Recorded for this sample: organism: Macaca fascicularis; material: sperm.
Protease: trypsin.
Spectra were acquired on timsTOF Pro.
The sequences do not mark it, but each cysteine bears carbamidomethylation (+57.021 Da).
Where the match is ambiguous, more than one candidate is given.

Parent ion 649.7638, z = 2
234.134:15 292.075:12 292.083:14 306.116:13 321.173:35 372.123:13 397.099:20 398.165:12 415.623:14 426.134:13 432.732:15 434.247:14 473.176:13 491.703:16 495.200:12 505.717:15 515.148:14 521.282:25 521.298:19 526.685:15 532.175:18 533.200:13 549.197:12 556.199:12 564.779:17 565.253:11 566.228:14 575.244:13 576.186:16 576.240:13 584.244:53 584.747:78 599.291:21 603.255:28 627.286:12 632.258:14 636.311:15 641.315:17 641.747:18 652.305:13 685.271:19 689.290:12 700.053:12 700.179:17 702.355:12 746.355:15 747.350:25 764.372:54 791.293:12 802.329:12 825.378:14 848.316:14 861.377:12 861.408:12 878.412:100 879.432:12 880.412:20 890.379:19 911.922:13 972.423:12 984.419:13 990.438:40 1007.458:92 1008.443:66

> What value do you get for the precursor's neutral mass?
A neutral mass of 1297.513 Da follows from (m/z − 1.00728) × 2.

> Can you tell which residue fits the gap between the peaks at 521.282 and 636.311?
Observed 115.029, residue mass 115.027, matched to aspartate (D).

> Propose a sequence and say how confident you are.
{"MCENQDSISSK": "99%"}

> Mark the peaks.
292.075 b2, 321.173 y3, 521.282 y5, 532.175 int. CENQ, 575.244 y10-H2O++, 584.244 y10++, 636.311 y6, 746.355 y7-H2O, 747.350 y7-NH3, 764.372 y7, 861.377 y8-NH3, 878.412 y8, 990.438 y9-NH3, 1007.458 y9